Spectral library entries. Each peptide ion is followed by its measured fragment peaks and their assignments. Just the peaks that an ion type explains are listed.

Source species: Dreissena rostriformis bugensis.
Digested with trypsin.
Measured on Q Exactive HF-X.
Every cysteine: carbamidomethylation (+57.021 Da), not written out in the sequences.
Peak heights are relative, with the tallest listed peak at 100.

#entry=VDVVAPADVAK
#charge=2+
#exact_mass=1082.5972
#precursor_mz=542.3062
#m/z (Th),Rel. Int. [%],Annotation
129.102,74,y1-H2O
130.086,34,y1-NH3
147.113,50,y1
187.108,36,a2
215.103,75,b2
284.124,34,int PAD
314.171,55,b3
383.192,27,int PADV
454.230,38,int PADVA
600.335,100,y6
671.377,76,y7
770.442,50,y8
P(correct): 0.99